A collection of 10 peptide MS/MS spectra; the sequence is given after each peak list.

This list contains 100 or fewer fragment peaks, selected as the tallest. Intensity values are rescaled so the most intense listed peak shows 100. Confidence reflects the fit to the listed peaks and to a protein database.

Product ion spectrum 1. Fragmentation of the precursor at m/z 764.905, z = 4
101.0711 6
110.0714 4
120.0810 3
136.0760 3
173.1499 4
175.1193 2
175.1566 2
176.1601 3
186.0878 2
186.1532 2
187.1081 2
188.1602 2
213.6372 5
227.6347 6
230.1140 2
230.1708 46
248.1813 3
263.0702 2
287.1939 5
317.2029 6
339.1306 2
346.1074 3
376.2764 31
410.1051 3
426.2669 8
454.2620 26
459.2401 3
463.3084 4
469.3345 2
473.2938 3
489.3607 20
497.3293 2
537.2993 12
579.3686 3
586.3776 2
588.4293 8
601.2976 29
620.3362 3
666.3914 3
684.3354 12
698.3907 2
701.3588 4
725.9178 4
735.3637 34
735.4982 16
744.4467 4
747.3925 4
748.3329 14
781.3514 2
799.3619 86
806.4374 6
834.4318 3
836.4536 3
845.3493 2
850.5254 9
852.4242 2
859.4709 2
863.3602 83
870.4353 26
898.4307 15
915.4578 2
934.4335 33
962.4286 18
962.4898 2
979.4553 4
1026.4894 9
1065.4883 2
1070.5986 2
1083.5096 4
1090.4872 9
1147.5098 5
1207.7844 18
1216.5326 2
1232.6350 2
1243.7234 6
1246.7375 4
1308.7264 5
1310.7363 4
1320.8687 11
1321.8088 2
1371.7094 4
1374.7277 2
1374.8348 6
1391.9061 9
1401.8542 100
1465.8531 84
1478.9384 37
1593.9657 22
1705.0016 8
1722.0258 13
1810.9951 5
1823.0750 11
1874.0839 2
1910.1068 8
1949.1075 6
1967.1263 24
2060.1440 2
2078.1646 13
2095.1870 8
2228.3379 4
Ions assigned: 376.2764 [y(1)], 489.3607 [y(2)], 588.4293 [y(3)], 735.4982 [y(4)], 850.5254 [y(5)], 1207.7844 [y(6)], 1320.8687 [y(7)], 1391.9061 [y(8)], 1478.9384 [y(9)], 1593.9657 [y(10)], 1722.0258 [y(11)], 1823.0750 [y(12)], 1910.1068 [y(13)], 1967.1263 [y(14)], 2095.1870 [y(15)], 317.2029 [b(1)], 454.2620 [b(2)], 227.6347 [b(2)++], 601.2976 [b(3)], 748.3329 [b(4)], 863.3602 [b(5)], 962.4286 [b(6)], 1090.4872 [b(7)], 1147.5098 [b(8)], 1705.0016 [y(11)-NH3], 1949.1075 [y(14)-H2O], 2078.1646 [y(15)-NH3], 537.2993 [b(3)-CH4SO], 684.3354 [b(4)-CH4SO], 799.3619 [b(5)-CH4SO], 845.3493 [b(5)-H2O], 898.4307 [b(6)-CH4SO], 1026.4894 [b(7)-CH4SO], 1083.5096 [b(8)-CH4SO], 1216.5326 [b(9)-H2O], 426.2669 [a(2)], 934.4335 [a(6)], 186.0878 [int(QG)], 230.1140 [int(TQ)], 263.0702 [int(M[Oxidation]D)], 410.1051 [int(M[Oxidation]M[Oxidation]D)], 473.2938 [int(K[TMT6plex]D)], 586.3776 [int(IK[TMT6plex]D)], 101.0711 [imm. Q], 110.0714 [imm. H], 120.0810 [imm. F], 230.1708 [whole tag]
Candidate: [TMT6plex]-SHM[Oxidation]M[Oxidation]DVQGSTQDSAIK[TMT6plex]DFVLK[TMT6plex]
Confidence: very high, 99%
Theoretical neutral mass: 3055.5927 Da | Source protein: Protein disulfide-isomerase A4 (PDIA4, P13667) | Protein's organism: Homo sapiens

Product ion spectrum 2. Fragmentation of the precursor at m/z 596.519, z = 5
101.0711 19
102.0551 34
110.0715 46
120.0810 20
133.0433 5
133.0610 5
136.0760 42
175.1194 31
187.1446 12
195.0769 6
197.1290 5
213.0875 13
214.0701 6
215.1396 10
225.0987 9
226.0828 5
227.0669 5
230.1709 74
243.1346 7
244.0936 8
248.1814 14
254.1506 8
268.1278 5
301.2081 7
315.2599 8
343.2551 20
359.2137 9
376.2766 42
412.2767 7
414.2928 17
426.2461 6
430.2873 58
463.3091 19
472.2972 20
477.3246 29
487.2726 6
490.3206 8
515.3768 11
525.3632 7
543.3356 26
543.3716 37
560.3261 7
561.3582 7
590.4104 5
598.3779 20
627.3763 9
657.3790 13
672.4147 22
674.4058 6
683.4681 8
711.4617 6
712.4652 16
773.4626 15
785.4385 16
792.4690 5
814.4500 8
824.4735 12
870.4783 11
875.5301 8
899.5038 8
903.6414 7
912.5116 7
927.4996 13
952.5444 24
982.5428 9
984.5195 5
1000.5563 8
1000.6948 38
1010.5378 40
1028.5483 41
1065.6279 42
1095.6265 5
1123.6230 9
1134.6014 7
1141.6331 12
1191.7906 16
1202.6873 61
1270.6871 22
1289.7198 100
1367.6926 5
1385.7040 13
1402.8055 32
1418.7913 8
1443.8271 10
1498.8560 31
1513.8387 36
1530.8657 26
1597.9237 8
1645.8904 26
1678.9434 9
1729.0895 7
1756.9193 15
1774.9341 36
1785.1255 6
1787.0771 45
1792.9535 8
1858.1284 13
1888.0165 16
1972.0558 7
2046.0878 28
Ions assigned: 175.1194 [y(1)], 952.5444 [y(5)], 1065.6279 [y(6)], 1202.6873 [y(7)], 1289.7198 [y(8)], 1402.8055 [y(9)], 1530.8657 [y(10)], 1645.8904 [y(11)], 1774.9341 [y(12)], 1888.0165 [y(13)], 2046.0878 [y(15)], 343.2551 [b(1)], 430.2873 [b(2)], 543.3716 [b(3)], 672.4147 [b(4)], 1513.8387 [y(10)-NH3], 814.4500 [y(11)-H2O++], 1756.9193 [y(12)-H2O], 1972.0558 [y(14)-NH3], 412.2767 [b(2)-H2O], 525.3632 [b(3)-H2O], 315.2599 [a(1)], 515.3768 [a(3)], 187.1446 [int(TL-CO)], 197.1290 [int(TL-H2O)], 215.1396 [int(TL)], 225.0987 [int(SH)], 243.1346 [int(IE)], 244.0936 [int(DQ)], 101.0711 [imm. Q], 102.0551 [imm. E], 110.0715 [imm. H], 136.0760 [imm. Y], 230.1709 [whole tag]
Candidate: [TMT6plex]-ISIEM[Oxidation]NGTLEDQLSHLK[TMT6plex]QYER
Confidence: very high, 99%
Theoretical neutral mass: 2977.5585 Da | Source protein: Alpha-actinin-4 (ACTN4, O43707) | Protein's organism: Homo sapiens

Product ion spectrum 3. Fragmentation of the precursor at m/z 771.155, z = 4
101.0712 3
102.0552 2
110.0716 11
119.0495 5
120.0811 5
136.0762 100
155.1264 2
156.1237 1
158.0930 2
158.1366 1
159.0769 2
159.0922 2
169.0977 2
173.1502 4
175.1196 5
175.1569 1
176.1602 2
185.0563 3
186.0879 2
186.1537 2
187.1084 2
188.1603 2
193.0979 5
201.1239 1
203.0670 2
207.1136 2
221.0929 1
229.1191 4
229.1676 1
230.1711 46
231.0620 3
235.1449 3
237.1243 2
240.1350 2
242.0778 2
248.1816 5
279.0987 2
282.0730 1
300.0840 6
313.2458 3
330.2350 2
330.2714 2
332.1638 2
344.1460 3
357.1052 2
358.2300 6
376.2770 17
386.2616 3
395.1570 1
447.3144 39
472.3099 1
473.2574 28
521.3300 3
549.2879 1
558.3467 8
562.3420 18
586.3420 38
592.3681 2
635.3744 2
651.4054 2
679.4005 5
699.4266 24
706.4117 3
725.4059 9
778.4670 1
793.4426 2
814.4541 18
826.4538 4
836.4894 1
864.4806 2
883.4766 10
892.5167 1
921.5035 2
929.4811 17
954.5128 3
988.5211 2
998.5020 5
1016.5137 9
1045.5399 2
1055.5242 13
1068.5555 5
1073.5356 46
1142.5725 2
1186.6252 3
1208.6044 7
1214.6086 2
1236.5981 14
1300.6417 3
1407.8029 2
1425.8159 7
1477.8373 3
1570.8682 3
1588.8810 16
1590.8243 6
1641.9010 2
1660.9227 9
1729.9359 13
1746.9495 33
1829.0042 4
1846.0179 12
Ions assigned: 376.2770 [y(1)], 447.3144 [y(2)], 562.3420 [y(3)], 725.4059 [y(4)], 826.4538 [y(5)], 883.4766 [y(6)], 954.5128 [y(7)], 1068.5555 [y(8)], 1425.8159 [y(9)], 1588.8810 [y(10)], 1746.9495 [y(12)], 1846.0179 [y(13)], 358.2300 [b(1)], 473.2574 [b(2)], 586.3420 [b(3)], 699.4266 [b(4)], 814.4541 [b(5)], 929.4811 [b(6)], 1016.5137 [b(7)], 1073.5356 [b(8)], 1236.5981 [b(9)], 1407.8029 [y(9)-H2O], 1570.8682 [y(10)-H2O], 1641.9010 [y(11)-H2O], 1729.9359 [y(12)-NH3], 1829.0042 [y(13)-NH3], 998.5020 [b(7)-H2O], 1055.5242 [b(8)-H2O], 330.2350 [a(1)], 558.3467 [a(3)], 988.5211 [a(7)], 1045.5399 [a(8)], 1208.6044 [a(9)], 158.0930 [int(NA-CO)], 159.0769 [int(SA)], 169.0977 [int(VS-H2O)], 185.0563 [int(DS-H2O)], 186.0879 [int(NA)], 187.1084 [int(VS)], 193.0979 [int(GY-CO)], 201.1239 [int(DI-CO)], 203.0670 [int(DS)], 221.0929 [int(GY)], 229.1191 [int(DI)], 231.0620 [int(DD)], 279.0987 [int(YD)], 344.1460 [int(LDD)], 472.3099 [int(K[TMT6plex]N)], 521.3300 [int(YK[TMT6plex])], 592.3681 [int(AYK[TMT6plex])], 635.3744 [int(YK[TMT6plex]N)], 679.4005 [int(SAYK[TMT6plex])], 706.4117 [int(AYK[TMT6plex]N)], 101.0712 [imm. Q], 136.0762 [imm. Y], 230.1711 [whole tag]
Candidate: [TMT6plex]-QDILDDSGYVSAYK[TMT6plex]NAGTYDAK[TMT6plex]
Confidence: very high, 99%
Theoretical neutral mass: 3080.5911 Da | Source protein: Tubulin polymerization-promoting protein family member 3 (TPPP3, Q9BW30) | Protein's organism: Homo sapiens

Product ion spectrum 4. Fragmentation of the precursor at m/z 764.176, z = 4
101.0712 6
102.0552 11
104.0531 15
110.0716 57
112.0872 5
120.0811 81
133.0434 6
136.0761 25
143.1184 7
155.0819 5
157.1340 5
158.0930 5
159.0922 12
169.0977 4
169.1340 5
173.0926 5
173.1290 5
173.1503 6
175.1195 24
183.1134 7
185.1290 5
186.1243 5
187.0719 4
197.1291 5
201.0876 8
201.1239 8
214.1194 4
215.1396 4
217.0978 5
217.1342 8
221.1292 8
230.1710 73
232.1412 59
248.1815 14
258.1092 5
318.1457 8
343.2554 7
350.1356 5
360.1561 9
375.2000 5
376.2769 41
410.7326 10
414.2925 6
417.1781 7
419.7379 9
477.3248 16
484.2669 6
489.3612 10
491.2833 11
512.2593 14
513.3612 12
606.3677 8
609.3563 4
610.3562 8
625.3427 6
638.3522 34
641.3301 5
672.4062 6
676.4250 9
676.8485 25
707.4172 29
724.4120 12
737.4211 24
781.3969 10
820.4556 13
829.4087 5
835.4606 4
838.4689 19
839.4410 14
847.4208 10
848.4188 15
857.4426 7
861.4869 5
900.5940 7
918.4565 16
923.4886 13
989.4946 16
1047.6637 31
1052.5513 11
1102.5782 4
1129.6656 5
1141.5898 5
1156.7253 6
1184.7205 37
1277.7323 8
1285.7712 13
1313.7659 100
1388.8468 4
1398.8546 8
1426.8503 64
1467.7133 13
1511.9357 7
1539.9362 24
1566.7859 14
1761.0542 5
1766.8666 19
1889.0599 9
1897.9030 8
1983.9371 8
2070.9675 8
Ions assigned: 175.1195 [y(1)], 375.2000 [y(3)], 512.2593 [y(4)], 625.3427 [y(5)], 724.4120 [y(6)], 839.4410 [y(7)], 1052.5513 [y(9)], 900.5940 [b(4)], 1047.6637 [b(5)], 1184.7205 [b(6)], 1313.7659 [b(7)], 1426.8503 [b(8)], 1539.9362 [b(9)], 1889.0599 [b(12)], 158.0930 [y(1)-NH3], 1156.7253 [a(6)], 1285.7712 [a(7)], 1398.8546 [a(8)], 1511.9357 [a(9)], 350.1356 [int(YEG)], 102.0552 [imm. E], 110.0716 [imm. H], 112.0872 [imm. R-NH3], 120.0811 [imm. F], 136.0761 [imm. Y], 230.1710 [whole tag]
Candidate: [TMT6plex]-AK[TMT6plex]ELFHELIYEGINVDVIHAER
Confidence: very high, 99%
Theoretical neutral mass: 3052.6752 Da | Source protein: Probable ATP-dependent RNA helicase DDX52 (DDX52, Q9Y2R4) | Protein's organism: Homo sapiens

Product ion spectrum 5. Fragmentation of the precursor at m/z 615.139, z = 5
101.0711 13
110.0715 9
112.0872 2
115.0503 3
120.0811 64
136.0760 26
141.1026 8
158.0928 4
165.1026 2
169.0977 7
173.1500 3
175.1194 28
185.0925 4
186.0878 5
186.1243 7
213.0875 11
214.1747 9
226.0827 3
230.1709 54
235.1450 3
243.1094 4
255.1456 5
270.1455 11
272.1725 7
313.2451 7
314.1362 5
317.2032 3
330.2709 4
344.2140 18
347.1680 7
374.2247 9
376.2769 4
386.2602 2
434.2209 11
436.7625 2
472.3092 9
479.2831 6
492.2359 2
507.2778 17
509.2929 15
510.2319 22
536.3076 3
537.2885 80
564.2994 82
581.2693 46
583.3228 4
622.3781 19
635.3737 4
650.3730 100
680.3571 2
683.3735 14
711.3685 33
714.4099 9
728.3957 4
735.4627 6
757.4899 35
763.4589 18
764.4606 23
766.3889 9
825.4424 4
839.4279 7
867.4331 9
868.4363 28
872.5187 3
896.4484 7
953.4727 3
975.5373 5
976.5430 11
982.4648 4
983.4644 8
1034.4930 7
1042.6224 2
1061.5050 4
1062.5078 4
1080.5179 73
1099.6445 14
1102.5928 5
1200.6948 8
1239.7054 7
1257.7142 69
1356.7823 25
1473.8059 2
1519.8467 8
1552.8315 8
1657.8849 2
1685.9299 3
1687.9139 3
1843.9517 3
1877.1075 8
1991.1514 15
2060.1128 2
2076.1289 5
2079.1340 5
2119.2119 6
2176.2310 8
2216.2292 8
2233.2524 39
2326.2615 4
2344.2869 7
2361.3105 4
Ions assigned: 175.1194 [y(1)], 272.1725 [y(2)], 757.4899 [y(4)], 872.5187 [y(5)], 436.7625 [y(5)++], 1042.6224 [y(7)], 1099.6445 [y(8)], 1200.6948 [y(9)], 1257.7142 [y(10)], 1356.7823 [y(11)], 1519.8467 [y(12)], 1877.1075 [y(13)], 1991.1514 [y(14)], 2119.2119 [y(15)], 2176.2310 [y(16)], 2233.2524 [y(17)], 2361.3105 [y(18)], 344.2140 [b(1)], 507.2778 [b(2)], 564.2994 [b(3)], 711.3685 [b(4)], 839.4279 [b(5)], 896.4484 [b(6)], 953.4727 [b(7)], 1552.8315 [b(10)], 158.0928 [y(1)-NH3], 255.1456 [y(2)-NH3], 1239.7054 [y(10)-H2O], 2216.2292 [y(17)-NH3], 2344.2869 [y(18)-NH3], 479.2831 [a(2)], 536.3076 [a(3)], 683.3735 [a(4)], 115.0503 [int(GG)], 186.0878 [int(QG)], 243.1094 [int(QN)], 472.3092 [int(NK[TMT6plex])], 635.3737 [int(NK[TMT6plex]Y)], 101.0711 [imm. Q], 112.0872 [imm. R-NH3], 120.0811 [imm. F], 136.0760 [imm. Y], 230.1709 [whole tag]
Candidate: [TMT6plex]-NYGFQGGQNK[TMT6plex]YVGTGGIDQK[TMT6plex]PR
Confidence: very high, 99%
Theoretical neutral mass: 3070.6557 Da | Source protein: Cell surface hyaluronidase CEMIP2 (CEMIP2, Q9UHN6) | Protein's organism: Homo sapiens

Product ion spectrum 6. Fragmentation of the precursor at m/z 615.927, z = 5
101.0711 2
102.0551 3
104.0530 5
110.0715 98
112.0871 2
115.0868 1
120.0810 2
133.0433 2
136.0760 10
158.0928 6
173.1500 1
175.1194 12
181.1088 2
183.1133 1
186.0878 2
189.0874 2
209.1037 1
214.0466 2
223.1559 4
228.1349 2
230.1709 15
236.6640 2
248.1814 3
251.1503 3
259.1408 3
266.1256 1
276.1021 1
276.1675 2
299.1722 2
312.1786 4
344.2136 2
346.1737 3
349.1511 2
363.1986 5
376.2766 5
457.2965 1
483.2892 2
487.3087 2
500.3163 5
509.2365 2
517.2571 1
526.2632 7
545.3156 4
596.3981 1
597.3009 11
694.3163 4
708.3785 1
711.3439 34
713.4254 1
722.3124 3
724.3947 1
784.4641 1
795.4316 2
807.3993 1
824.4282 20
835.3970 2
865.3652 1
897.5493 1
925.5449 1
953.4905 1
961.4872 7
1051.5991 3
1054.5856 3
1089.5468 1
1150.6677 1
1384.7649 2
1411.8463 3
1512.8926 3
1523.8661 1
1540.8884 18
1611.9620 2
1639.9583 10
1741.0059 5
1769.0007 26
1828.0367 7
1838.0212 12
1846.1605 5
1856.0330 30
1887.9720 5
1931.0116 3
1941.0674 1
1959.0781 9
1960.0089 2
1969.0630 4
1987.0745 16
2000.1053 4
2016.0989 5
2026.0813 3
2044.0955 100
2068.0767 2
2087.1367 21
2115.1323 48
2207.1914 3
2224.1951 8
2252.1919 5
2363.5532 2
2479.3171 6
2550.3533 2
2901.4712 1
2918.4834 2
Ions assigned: 175.1194 [y(1)], 276.1675 [y(2)], 363.1986 [y(3)], 526.2632 [y(4)], 597.3009 [y(5)], 711.3439 [y(6)], 824.4282 [y(7)], 961.4872 [y(8)], 1089.5468 [y(10)], 344.2136 [b(1)], 500.3163 [b(2)], 925.5449 [b(7)], 1054.5856 [b(8)], 1411.8463 [b(9)], 1540.8884 [b(10)], 1639.9583 [b(11)], 1769.0007 [b(12)], 1856.0330 [b(13)], 1987.0745 [b(14)], 2044.0955 [b(15)], 2115.1323 [b(16)], 2252.1919 [b(17)], 2479.3171 [b(19)], 2550.3533 [b(20)], 158.0928 [y(1)-NH3], 259.1408 [y(2)-NH3], 346.1737 [y(3)-NH3], 509.2365 [y(4)-NH3], 694.3163 [y(6)-NH3], 807.3993 [y(7)-NH3], 483.2892 [b(2)-NH3], 724.3947 [b(5)-NH3], 795.4316 [b(6)-NH3], 1523.8661 [b(10)-NH3], 1838.0212 [b(13)-H2O], 1969.0630 [b(14)-H2O], 2026.0813 [b(15)-H2O], 897.5493 [a(7)], 1512.8926 [a(10)], 1611.9620 [a(11)], 1741.0059 [a(12)], 1828.0367 [a(13)], 1959.0781 [a(14)], 2016.0989 [a(15)], 2087.1367 [a(16)], 2224.1951 [a(17)], 181.1088 [int(AH-CO)], 186.0878 [int(NA)], 189.0874 [int(ST)], 209.1037 [int(AH)], 223.1559 [int(HL-CO)], 228.1349 [int(LN)], 251.1503 [int(HL)], 266.1256 [int(GAH)], 276.1021 [int(SMG)], 299.1722 [int(LNA)], 349.1511 [int(NAY)], 487.3087 [int(EK[TMT6plex])], 102.0551 [imm. E], 104.0530 [imm. M], 110.0715 [imm. H], 112.0871 [imm. R-NH3], 136.0760 [imm. Y], 230.1709 [whole tag]
Candidate: [TMT6plex]-NRPGSALEK[TMT6plex]EVESMGAHLNAYSTR
Confidence: very high, 99%
Theoretical neutral mass: 3074.5973 Da | Source protein: Cytochrome b-c1 complex subunit 1, mitochondrial (UQCRC1, P31930) | Protein's organism: Homo sapiens

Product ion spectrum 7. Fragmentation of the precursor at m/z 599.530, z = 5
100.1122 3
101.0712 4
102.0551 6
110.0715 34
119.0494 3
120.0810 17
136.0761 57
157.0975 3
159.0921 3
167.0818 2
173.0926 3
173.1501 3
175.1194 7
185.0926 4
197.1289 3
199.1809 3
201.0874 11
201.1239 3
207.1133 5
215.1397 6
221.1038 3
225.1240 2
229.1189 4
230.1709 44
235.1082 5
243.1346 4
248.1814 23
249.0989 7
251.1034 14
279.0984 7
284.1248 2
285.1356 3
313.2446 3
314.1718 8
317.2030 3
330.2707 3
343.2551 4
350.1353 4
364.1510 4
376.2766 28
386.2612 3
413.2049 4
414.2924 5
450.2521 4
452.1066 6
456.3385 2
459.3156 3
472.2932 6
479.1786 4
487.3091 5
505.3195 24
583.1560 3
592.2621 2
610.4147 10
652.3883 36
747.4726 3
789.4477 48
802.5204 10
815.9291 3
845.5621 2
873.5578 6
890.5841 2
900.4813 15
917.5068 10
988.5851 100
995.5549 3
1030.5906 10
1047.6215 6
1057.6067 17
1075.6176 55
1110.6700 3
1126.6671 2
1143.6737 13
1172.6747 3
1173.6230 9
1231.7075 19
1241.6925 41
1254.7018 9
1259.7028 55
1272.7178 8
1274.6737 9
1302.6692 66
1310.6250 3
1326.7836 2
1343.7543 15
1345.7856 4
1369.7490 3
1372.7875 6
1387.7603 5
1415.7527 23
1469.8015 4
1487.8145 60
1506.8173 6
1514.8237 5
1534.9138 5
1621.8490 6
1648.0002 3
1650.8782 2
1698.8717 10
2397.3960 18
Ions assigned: 376.2766 [y(1)], 505.3195 [y(2)], 652.3883 [y(3)], 789.4477 [y(4)], 917.5068 [y(5)], 1030.5906 [y(6)], 1143.6737 [y(7)], 1272.7178 [y(8)], 1343.7543 [y(9)], 1506.8173 [y(10)], 1621.8490 [y(11)], 317.2030 [b(1)], 802.5204 [b(3)], 873.5578 [b(4)], 988.5851 [b(5)], 1075.6176 [b(6)], 1172.6747 [b(7)], 1259.7028 [b(8)], 1372.7875 [b(9)], 1487.8145 [b(10)], 1650.8782 [b(11)], 487.3091 [y(2)-H2O], 900.4813 [y(5)-NH3], 450.2521 [y(5)-H2O++], 1254.7018 [y(8)-H2O], 1057.6067 [b(6)-H2O], 1241.6925 [b(8)-H2O], 1469.8015 [b(10)-H2O], 845.5621 [a(4)], 1047.6215 [a(6)], 1231.7075 [a(8)], 157.0975 [int(SP-CO)], 167.0818 [int(SP-H2O)], 173.0926 [int(AE-CO)], 185.0926 [int(SP)], 201.0874 [int(AE)], 201.1239 [int(SI)], 207.1133 [int(YA-CO)], 215.1397 [int(EL-CO)], 225.1240 [int(EL-H2O)], 229.1189 [int(ID)], 235.1082 [int(YA)], 243.1346 [int(EL)], 251.1034 [int(DY-CO)], 279.0984 [int(DY)], 285.1356 [int(HF)], 314.1718 [int(AEL)], 350.1353 [int(DYA)], 364.1510 [int(YAE)], 413.2049 [int(PSID)], 479.1786 [int(DYAE)], 101.0712 [imm. Q], 102.0551 [imm. E], 110.0715 [imm. H], 120.0810 [imm. F], 136.0761 [imm. Y], 230.1709 [whole tag]
Candidate: [TMT6plex]-SQK[TMT6plex]ADSPSIDYAELLQHFEK[TMT6plex]
Confidence: very high, 99%
Theoretical neutral mass: 2992.6114 Da | Source protein: Protein VAC14 homolog (VAC14, Q08AM6) | Protein's organism: Homo sapiens

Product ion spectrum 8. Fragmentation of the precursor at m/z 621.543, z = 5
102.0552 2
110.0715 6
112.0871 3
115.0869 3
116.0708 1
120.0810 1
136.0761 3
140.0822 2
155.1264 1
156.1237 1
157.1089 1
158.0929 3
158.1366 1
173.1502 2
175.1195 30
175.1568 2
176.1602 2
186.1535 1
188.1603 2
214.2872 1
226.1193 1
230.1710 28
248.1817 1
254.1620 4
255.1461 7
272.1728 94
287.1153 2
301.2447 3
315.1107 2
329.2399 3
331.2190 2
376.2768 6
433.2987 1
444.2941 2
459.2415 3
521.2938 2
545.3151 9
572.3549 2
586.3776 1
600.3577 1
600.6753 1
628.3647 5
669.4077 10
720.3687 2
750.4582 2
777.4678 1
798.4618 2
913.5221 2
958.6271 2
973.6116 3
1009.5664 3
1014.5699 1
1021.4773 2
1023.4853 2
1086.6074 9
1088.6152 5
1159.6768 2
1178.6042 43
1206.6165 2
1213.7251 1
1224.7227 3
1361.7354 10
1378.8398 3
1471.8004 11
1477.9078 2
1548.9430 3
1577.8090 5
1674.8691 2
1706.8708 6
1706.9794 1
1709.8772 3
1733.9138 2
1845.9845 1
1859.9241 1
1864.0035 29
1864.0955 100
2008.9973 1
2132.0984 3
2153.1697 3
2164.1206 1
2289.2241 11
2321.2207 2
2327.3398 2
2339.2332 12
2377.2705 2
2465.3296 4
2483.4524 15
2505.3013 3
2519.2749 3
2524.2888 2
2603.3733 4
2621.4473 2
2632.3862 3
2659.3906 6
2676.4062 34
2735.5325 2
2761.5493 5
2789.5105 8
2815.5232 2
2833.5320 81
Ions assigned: 175.1195 [y(1)], 272.1728 [y(2)], 329.2399 [b(1)], 545.3151 [b(3)], 973.6116 [b(5)], 1159.6768 [b(7)], 1361.7354 [b(9)], 1577.8090 [b(11)], 1733.9138 [b(12)], 2164.1206 [b(16)], 157.1089 [y(1)-H2O], 158.0929 [y(1)-NH3], 254.1620 [y(2)-H2O], 255.1461 [y(2)-NH3], 2815.5232 [b(20)-NH3], 301.2447 [a(1)], 586.3776 [int(EVK[TMT6plex])], 102.0552 [imm. E], 112.0871 [imm. R-NH3], 230.1710 [whole tag]
Candidate: [TMT6plex]-VTDAK[TMT6plex]GESDTDRTTVEVK[TMT6plex]PDPR
Confidence: high, 90%
Theoretical neutral mass: 3102.6766 Da | Source protein: Dyslexia-associated protein KIAA0319-like protein (KIAA0319L, Q8IZA0) | Protein's organism: Homo sapiens

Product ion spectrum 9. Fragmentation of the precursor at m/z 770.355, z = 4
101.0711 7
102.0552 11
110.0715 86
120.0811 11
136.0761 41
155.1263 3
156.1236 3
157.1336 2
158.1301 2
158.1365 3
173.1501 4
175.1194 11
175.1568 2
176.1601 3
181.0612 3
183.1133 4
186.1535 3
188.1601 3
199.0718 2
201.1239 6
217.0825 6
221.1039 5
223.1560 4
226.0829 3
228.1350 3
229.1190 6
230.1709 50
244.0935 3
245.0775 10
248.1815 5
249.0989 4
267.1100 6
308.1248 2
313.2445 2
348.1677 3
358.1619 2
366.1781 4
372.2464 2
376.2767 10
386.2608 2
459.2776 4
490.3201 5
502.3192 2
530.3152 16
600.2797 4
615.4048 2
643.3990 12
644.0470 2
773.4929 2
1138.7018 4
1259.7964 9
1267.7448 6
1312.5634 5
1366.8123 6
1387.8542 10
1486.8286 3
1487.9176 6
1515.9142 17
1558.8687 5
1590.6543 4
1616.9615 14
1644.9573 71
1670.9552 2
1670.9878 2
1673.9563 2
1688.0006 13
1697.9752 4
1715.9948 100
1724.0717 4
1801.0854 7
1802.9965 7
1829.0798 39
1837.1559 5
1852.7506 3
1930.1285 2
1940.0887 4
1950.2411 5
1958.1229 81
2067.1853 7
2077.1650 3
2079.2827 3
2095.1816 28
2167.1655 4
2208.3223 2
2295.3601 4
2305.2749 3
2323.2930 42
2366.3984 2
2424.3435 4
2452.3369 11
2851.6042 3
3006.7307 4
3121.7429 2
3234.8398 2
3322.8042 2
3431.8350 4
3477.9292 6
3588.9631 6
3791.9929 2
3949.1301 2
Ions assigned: 175.1194 [y(1)], 600.2797 [y(4)], 1312.5634 [y(9)], 1590.6543 [y(11)], 1852.7506 [y(13)], 372.2464 [b(2)], 459.2776 [b(3)], 530.3152 [b(4)], 643.3990 [b(5)], 502.3192 [a(4)], 615.4048 [a(5)], 120.0811 [imm. F], 136.0761 [imm. Y], 230.1709 [whole tag]
Candidate: [TMT6plex]-AASAIYSGYIFDYDYYRDDFYDR
Confidence: high, 90%
Theoretical neutral mass: 3077.3922 Da | Source protein: RNA-binding protein Raly (RALY, Q9UKM9) | Protein's organism: Homo sapiens

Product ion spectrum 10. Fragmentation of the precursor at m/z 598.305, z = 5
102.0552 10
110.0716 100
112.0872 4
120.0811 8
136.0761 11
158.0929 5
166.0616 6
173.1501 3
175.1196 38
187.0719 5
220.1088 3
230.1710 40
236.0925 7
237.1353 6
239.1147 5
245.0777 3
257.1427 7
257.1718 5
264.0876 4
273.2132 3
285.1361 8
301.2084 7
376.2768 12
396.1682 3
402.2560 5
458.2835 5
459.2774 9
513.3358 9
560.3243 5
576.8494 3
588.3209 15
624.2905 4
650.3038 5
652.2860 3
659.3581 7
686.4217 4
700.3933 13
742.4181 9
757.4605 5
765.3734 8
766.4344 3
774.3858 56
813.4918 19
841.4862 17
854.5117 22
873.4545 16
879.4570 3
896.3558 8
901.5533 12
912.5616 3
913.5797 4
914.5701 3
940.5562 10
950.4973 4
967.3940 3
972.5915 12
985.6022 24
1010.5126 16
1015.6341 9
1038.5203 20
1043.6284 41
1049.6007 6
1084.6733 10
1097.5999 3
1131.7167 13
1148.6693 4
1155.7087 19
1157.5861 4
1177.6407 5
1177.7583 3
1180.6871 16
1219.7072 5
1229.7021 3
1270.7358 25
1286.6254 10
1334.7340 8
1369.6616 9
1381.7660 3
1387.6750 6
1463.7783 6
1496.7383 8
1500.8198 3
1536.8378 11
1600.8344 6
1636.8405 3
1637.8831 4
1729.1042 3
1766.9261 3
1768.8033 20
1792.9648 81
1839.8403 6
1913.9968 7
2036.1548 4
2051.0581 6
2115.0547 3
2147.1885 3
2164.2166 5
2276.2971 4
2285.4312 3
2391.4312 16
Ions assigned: 175.1196 [y(1)], 1049.6007 [y(7)], 1148.6693 [y(8)], 1219.7072 [y(9)], 1334.7340 [y(10)], 1463.7783 [y(11)], 1600.8344 [y(12)], 2115.0547 [y(16)], 301.2084 [b(1)], 402.2560 [b(2)], 459.2774 [b(3)], 588.3209 [b(4)], 659.3581 [b(5)], 774.3858 [b(6)], 873.4545 [b(7)], 1010.5126 [b(8)], 1157.5861 [b(9)], 1286.6254 [b(10)], 1387.6750 [b(11)], 1768.8033 [b(14)], 1839.8403 [b(15)], 158.0929 [y(1)-NH3], 914.5701 [y(6)-CH4SO], 985.6022 [y(7)-CH4SO], 1084.6733 [y(8)-CH4SO], 1155.7087 [y(9)-CH4SO], 1270.7358 [y(10)-CH4SO], 1536.8378 [y(12)-CH4SO], 1637.8831 [y(13)-CH4SO], 1766.9261 [y(14)-CH4SO], 1913.9968 [y(15)-CH4SO], 2051.0581 [y(16)-CH4SO], 1369.6616 [b(11)-H2O], 273.2132 [a(1)], 560.3243 [a(4)], 102.0552 [imm. E], 110.0716 [imm. H], 112.0872 [imm. R-NH3], 120.0811 [imm. F], 230.1710 [whole tag]
Candidate: [TMT6plex]-ATGEADVHFETHEDAVAAM[Oxidation]LK[TMT6plex]DR
Confidence: very high, 99%
Theoretical neutral mass: 2986.4860 Da | Source protein: G-rich sequence factor 1 (GRSF1, Q12849) | Protein's organism: Homo sapiens

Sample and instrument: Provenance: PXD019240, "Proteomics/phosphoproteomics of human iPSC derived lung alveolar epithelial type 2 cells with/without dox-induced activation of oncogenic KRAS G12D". The sample is from Homo sapiens. The proteins had been digested by trypsin. Data acquired on Q Exactive HF-X. Note that fragments of known charge are reported as if singly charged.